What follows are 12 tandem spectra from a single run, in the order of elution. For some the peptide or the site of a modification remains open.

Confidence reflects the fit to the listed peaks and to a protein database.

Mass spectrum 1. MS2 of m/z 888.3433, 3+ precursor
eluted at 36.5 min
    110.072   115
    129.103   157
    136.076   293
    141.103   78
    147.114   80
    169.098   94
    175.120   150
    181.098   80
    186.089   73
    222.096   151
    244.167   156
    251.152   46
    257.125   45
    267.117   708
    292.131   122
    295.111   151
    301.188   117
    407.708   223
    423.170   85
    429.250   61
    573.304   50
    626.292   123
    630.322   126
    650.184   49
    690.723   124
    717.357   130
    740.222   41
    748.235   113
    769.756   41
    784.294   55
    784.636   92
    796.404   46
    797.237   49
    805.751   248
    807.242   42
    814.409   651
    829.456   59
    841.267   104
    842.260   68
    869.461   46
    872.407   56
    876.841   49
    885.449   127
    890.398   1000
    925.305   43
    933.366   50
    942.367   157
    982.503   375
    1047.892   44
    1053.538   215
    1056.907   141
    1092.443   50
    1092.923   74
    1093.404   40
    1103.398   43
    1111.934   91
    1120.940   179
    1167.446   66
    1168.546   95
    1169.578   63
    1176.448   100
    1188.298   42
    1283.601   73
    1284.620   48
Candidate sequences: not identified
Precursor neutral mass: 2662.008 Da

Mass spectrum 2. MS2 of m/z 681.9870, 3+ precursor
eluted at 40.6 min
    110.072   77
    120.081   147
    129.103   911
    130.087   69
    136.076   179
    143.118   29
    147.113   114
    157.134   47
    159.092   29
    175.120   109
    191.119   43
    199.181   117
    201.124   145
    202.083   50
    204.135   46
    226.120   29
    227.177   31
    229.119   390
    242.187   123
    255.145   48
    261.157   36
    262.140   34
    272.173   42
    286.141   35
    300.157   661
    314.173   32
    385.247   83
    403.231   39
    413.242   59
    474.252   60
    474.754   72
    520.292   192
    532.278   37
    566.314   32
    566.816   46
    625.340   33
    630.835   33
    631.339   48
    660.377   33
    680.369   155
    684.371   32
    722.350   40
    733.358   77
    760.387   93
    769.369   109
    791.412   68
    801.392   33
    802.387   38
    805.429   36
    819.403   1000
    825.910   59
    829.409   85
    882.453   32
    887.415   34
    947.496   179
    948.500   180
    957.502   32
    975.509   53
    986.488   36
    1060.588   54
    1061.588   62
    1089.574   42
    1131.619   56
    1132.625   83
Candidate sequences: none found
Precursor neutral mass: 2042.939 Da

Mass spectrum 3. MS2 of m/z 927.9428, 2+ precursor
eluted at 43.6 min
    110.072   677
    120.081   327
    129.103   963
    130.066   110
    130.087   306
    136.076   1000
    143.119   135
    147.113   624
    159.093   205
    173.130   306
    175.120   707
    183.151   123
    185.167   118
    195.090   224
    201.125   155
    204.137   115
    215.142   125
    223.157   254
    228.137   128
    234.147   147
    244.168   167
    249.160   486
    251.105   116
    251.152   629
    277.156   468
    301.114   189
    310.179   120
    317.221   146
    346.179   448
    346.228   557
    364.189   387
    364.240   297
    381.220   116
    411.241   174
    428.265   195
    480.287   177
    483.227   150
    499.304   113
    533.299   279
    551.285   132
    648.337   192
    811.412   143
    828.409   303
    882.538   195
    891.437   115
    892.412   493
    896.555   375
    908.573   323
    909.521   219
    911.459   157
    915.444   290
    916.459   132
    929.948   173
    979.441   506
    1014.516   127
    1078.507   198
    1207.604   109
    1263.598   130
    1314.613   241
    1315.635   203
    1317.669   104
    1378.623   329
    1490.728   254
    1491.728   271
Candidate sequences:
* LYSIN(+0.98)GQVSPM(+15.99)DGELSK, 90%
PTMs: deamidation on N5 and oxidation on M11 | Molecular formula: C79H127N19O30S | Mass error: -0.3 ppm | Backbone bonds with an ion: 10 of 16 | Precursor neutral mass: 1853.871 Da
Fragment assignments:
mz,ion
129.103,y_1-H2O
130.087,y_1-NH3
136.076,Imm-Y
147.113,y_1
234.147,y_2
249.160,a_2
277.156,b_2
301.114,internal N(+0.98)GQ
346.179,b_3-H2O
364.189,b_3
533.299,y_5
828.409,y_8-CH4SO
892.412,y_8
915.444,y_9-CH4SO
979.441,y_9
1014.516,y_10-CH4SO
1078.507,y_10
1263.598,y_12
1378.623,y_13
1491.728,y_14

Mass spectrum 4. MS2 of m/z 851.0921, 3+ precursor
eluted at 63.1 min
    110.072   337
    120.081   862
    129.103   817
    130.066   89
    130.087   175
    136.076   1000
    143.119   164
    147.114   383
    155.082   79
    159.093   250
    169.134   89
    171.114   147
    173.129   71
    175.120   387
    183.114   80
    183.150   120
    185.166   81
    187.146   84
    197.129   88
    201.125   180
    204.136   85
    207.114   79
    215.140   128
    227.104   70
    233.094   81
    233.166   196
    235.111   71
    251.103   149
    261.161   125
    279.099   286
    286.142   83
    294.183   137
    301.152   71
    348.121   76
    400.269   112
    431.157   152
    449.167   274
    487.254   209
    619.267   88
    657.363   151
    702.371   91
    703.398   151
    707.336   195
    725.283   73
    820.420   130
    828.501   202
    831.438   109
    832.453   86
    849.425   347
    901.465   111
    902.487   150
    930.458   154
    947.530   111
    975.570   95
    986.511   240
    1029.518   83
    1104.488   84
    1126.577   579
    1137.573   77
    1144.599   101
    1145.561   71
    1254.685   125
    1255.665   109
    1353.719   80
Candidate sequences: not identified
Precursor neutral mass: 2550.254 Da

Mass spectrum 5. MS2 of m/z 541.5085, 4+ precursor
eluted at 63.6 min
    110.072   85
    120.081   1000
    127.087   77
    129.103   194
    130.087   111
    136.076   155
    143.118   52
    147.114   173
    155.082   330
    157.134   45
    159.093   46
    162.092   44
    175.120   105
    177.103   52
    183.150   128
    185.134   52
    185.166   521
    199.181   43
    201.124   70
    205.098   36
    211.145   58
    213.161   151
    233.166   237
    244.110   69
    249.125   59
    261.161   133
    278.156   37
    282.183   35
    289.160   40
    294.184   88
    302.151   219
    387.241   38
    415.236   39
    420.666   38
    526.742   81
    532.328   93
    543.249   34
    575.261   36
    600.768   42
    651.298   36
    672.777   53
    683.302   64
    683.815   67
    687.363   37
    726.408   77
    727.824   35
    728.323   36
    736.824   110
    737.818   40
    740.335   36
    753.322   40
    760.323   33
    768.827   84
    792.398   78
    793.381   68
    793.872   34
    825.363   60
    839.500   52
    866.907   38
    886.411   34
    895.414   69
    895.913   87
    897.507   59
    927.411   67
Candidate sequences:
* VLPGFLGGSADLASSNM(+15.99)TLMK + a calcium ion in place of two protons (+37.947 Da) (site open), 35%
Precursor neutral mass: 2162.005 Da
Fragment assignments:
mz,ion
120.081,Imm-F
129.103,y_1-H2O
130.087,y_1-NH3
147.114,y_1
185.166,a_2
213.161,b_2
278.156,y_2
302.151,internal PGF
415.236,internal LPGF
736.824,y_15-CH4SO++
768.827,y_15++
825.363,y_16++
927.411,y_8

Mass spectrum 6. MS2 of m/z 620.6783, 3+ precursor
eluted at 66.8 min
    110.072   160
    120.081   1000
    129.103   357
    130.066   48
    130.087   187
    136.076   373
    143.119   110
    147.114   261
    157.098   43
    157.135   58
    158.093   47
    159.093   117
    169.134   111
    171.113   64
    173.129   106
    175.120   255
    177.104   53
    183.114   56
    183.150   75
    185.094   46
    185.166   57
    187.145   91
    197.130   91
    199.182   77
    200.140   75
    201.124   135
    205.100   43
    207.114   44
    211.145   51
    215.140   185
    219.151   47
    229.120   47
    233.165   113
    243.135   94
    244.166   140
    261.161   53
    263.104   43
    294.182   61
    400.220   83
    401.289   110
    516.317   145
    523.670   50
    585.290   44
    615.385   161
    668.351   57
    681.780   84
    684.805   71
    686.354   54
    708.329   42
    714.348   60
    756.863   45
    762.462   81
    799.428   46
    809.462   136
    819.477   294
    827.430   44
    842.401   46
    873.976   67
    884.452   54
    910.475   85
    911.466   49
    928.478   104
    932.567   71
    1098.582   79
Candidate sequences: no peptide assigned
Precursor neutral mass: 1859.013 Da

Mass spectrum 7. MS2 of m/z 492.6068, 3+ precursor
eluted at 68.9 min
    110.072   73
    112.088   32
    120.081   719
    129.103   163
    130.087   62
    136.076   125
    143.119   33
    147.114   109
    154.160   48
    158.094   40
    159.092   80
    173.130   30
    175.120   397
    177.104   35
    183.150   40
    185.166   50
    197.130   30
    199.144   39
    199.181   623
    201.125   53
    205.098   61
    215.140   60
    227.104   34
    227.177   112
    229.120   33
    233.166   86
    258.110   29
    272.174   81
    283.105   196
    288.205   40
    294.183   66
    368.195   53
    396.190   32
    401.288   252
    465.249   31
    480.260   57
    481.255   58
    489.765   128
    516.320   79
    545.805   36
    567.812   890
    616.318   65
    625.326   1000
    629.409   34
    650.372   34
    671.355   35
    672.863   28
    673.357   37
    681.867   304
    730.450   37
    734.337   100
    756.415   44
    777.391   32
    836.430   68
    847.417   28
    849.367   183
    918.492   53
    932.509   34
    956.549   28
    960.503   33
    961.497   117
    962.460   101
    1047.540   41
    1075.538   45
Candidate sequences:
* LIDGVPETLDLLR plus a sodium ion in place of a proton (+21.982 Da), site not determined, 90%
Precursor neutral mass: 1474.799 Da
Fragment assignments:
mz,ion
112.088,Imm-R-NH3
158.094,y_1-NH3
175.120,y_1
197.130,internal VP
199.181,a_2
201.125,internal ID-CO
215.140,internal TL
227.177,b_2
229.120,internal ID
288.205,y_2
401.288,y_3
481.255,y_8-NH3++
489.765,y_8++
516.320,y_4
567.812,y_10++
616.318,y_11-H2O++
625.326,y_11++
629.409,y_5
672.863,y_12-H2O++
673.357,y_12-NH3++
681.867,y_12++
730.450,y_6
847.417,b_8
932.509,a_9
960.503,b_9
961.497,y_8-NH3
1047.540,a_10
1075.538,b_10

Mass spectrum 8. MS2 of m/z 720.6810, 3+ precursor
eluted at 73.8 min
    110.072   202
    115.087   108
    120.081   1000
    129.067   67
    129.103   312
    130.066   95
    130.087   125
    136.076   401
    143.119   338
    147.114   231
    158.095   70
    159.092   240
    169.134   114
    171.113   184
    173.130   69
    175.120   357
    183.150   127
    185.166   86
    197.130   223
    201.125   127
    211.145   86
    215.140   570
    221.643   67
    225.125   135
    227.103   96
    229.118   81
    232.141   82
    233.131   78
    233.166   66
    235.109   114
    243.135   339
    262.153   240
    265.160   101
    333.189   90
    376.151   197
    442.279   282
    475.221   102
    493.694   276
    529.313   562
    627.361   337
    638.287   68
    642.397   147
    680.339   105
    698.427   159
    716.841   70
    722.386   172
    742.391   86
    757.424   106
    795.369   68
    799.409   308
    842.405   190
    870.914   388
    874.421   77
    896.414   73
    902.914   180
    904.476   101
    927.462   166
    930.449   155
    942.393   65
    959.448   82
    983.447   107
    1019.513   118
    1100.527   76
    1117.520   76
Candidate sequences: unassigned
Precursor neutral mass: 2159.021 Da

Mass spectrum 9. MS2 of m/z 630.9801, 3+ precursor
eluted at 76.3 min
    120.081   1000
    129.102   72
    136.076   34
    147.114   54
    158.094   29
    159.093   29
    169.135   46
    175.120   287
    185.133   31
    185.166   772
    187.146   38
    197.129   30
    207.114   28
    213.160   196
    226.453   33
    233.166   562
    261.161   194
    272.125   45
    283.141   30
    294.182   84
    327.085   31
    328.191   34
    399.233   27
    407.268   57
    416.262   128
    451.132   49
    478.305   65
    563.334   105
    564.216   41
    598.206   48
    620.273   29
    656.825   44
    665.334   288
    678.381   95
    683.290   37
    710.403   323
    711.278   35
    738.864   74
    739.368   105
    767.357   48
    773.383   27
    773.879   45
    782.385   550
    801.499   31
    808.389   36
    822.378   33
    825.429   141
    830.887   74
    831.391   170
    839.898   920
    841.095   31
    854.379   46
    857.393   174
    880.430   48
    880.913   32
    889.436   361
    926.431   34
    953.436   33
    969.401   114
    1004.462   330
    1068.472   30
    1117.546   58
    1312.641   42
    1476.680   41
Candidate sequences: not identified
Precursor neutral mass: 1889.918 Da

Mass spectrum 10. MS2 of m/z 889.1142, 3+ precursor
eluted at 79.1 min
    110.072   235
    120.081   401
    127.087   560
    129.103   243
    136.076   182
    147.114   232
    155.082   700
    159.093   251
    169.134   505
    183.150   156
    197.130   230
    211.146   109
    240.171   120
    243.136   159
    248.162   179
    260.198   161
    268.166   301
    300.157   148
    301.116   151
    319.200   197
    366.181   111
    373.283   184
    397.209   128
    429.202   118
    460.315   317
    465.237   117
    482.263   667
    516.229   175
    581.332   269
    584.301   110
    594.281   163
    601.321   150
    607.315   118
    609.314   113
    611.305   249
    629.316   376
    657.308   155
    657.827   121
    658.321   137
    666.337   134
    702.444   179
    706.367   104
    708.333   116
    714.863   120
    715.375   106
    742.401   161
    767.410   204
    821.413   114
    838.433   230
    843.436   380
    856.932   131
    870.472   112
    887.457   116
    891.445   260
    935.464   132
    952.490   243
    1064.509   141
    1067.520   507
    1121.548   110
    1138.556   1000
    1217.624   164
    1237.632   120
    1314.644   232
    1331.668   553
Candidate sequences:
* GPLENLLDHLDNPVAN(+0.98)NAWVYATK, 95%
PTMs: deamidation on N16 | Molecular formula: C120H181N31O38 | Mass error: +0.9 ppm | Backbone bonds with an ion: 15 of 23 | Precursor neutral mass: 2664.321 Da
Fragment assignments:
mz,ion
110.072,Imm-H
127.087,a_2
129.103,y_1-H2O
136.076,Imm-Y
147.114,y_1
155.082,b_2
159.093,Imm-W
169.134,internal PV-CO
183.150,internal PL-CO
197.130,internal PV
211.146,internal PL
240.171,a_3
243.136,internal LE
248.162,y_2
268.166,b_3
301.116,internal AN(+0.98)N
319.200,y_3
366.181,internal LDH
397.209,b_4
465.237,y_4-NH3
482.263,y_4
581.332,y_5
607.315,b_6-NH3
609.314,b_11++
657.827,b_12-NH3++
666.337,b_12++
714.863,b_13++
767.410,y_6
935.464,y_8-NH3
952.490,y_8
1067.520,y_9
1138.556,y_10
1217.624,b_11
1237.632,y_11
1314.644,b_12-NH3
1331.668,b_12

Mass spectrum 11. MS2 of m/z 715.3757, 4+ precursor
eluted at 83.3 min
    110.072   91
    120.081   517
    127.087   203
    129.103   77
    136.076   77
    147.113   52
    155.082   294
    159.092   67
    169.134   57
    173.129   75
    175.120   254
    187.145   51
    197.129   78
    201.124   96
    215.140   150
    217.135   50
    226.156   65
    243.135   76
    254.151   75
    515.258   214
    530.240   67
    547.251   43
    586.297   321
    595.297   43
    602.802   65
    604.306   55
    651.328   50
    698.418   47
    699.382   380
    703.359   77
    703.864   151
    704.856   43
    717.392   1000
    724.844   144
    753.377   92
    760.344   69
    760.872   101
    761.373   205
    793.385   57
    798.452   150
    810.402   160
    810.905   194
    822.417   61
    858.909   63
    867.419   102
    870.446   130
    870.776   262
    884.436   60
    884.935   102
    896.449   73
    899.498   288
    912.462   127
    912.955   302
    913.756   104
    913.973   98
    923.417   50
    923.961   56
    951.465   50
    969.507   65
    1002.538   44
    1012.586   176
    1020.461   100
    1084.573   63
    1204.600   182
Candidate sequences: unknown
Precursor neutral mass: 2857.474 Da

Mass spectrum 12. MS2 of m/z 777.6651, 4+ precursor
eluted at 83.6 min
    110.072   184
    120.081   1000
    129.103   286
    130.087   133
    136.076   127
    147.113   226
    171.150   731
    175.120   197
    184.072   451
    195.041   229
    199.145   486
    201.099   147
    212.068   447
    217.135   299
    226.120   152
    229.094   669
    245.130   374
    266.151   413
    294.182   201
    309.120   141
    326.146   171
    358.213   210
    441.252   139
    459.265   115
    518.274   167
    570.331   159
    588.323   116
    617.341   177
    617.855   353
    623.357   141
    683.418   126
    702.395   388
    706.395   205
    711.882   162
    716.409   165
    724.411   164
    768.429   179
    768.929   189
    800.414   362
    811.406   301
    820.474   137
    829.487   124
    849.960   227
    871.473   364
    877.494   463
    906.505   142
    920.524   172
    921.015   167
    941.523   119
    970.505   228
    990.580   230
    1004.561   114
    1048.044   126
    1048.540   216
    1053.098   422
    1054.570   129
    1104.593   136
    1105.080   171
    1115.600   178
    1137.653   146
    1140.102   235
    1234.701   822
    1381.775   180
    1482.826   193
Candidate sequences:
* VVMASDLLALTMLKPPGEFGADIVVGSAQR + a sodium ion in place of a proton (+21.982 Da) (site open), 40%
Precursor neutral mass: 3106.631 Da
Fragment assignments:
mz,ion
120.081,Imm-F
171.150,a_2
175.120,y_1
199.145,b_2
459.265,internal LTML
518.274,y_5
617.341,y_6
716.409,y_7
811.406,y_16++
829.487,y_8
970.505,y_28+++
1048.044,y_20++
1048.540,y_20++ 13C
1054.570,y_11-H2O
1104.593,y_21++
1140.102,y_22++

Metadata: Digestion of the proteins employed trypsin. Fragmentation type: HCD.